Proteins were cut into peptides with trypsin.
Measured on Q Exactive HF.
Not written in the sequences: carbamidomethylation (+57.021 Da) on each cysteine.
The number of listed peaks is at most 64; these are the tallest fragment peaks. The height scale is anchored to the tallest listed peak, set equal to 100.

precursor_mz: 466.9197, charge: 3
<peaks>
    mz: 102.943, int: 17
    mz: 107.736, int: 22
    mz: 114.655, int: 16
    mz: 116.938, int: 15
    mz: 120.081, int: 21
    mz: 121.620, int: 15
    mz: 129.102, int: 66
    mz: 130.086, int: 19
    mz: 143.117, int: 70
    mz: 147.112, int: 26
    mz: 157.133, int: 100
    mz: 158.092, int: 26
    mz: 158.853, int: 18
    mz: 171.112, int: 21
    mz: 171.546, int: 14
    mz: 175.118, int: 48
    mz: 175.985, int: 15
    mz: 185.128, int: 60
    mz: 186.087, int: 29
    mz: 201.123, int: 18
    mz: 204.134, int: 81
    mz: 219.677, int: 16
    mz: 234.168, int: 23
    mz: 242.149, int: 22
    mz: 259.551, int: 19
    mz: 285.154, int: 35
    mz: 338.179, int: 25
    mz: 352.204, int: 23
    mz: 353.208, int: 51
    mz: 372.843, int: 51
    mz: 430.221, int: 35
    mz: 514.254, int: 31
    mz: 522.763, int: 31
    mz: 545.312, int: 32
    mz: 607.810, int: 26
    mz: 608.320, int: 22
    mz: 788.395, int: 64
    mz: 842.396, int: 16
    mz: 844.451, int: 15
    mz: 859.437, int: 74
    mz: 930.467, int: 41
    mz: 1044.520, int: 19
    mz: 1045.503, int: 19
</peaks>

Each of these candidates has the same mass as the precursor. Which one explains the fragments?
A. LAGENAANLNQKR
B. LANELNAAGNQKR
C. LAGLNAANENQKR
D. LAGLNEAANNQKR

Candidate C, LAGLNAANENQKR. The counts of b and y ions that match are 5 for A, 4 for B, 11 for C and 8 for D.

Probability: 99%
Peak identities:
- 143.117: internal GL-CO
- 157.133: a2+
- 158.092: y1-NH3+
- 171.112: internal GL
- 175.118: y1+
- 185.128: b2+
- 186.087: internal NA
- 242.149: b3+
- 285.154: internal GLN
- 430.221: y7++
- 514.254: y9-NH3++
- 522.763: y9++
- 545.312: y4+
- 607.810: y11++
- 788.395: y6+
- 842.396: y7-NH3+
- 859.437: y7+
- 930.467: y8+
- 1044.520: y9+